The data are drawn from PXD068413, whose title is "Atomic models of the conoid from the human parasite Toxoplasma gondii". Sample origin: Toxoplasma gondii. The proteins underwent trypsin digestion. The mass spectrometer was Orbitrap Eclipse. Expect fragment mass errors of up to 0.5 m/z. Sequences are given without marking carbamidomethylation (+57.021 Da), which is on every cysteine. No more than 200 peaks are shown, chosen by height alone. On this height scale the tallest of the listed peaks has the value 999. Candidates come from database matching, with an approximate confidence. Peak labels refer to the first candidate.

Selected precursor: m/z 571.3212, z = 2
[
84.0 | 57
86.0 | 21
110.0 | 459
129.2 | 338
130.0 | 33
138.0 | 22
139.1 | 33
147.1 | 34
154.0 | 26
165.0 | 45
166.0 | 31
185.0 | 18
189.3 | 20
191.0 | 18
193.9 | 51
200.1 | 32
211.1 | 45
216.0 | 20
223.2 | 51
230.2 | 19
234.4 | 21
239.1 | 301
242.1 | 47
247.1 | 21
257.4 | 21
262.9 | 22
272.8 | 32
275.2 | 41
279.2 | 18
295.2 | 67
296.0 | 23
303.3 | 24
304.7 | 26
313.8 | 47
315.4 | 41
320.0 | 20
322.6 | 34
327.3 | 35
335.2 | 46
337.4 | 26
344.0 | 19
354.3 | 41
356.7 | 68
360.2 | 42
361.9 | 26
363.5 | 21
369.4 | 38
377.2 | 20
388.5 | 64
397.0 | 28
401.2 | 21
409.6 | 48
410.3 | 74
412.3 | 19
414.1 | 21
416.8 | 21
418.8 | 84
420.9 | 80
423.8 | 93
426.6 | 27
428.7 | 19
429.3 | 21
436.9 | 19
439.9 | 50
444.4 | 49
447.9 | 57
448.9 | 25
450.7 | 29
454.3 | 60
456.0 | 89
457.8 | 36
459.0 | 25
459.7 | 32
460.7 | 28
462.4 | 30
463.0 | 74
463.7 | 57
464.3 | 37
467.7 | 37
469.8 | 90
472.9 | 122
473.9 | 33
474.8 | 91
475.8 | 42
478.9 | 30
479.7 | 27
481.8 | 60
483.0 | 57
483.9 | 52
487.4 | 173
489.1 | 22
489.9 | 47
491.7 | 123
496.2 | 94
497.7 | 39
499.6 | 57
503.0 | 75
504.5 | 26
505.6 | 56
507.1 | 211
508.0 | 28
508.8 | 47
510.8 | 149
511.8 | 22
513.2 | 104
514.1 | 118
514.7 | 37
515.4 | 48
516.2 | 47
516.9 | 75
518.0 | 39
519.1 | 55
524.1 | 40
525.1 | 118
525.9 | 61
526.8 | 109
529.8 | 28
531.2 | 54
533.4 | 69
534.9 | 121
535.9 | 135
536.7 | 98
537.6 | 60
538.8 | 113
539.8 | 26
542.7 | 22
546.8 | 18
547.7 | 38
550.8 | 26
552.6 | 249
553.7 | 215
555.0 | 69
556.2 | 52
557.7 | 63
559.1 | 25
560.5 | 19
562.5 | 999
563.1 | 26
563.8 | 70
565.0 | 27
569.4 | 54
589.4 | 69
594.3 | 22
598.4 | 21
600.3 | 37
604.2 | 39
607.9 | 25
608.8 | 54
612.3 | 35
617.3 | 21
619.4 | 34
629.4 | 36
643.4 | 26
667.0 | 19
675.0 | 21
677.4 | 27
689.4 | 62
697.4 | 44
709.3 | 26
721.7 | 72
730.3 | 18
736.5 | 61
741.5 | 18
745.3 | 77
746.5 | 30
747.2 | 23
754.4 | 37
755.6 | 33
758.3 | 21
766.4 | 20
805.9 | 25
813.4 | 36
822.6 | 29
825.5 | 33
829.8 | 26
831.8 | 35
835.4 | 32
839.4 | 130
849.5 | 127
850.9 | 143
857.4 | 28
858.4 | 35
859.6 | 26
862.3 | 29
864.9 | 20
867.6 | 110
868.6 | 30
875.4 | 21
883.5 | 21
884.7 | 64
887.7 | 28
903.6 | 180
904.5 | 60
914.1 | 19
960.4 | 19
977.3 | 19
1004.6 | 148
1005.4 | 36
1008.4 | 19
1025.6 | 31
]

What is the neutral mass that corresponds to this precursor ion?
A neutral mass of 1140.628 Da follows from (m/z − 1.00728) × 2.

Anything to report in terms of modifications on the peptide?
Negative.

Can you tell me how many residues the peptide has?
11 residues.

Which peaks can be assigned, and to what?
129.2  y1-H2O
147.1  y1
239.1  b2
423.8  y8++
454.3  b5
562.5  parent-H2O++
754.4  b8
849.5  b9-H2O
867.6  b9
868.6  b9 M+1
903.6  y9
904.5  y9 M+1
1004.6  y10

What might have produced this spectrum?
HTGTGTAQLKK - high

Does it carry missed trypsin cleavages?
1, after K10.

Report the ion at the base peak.
Ion parent-H2O++ is the peak at m/z 562.5: the whole peptide after loss of water.

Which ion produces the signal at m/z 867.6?
m/z 867.6 is b9: the first 9 residues (HTGTGTAQL), charge 1+.

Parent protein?
Ribosomal protein RPL4 (RPL4, S8ESF3), residues 300 to 310.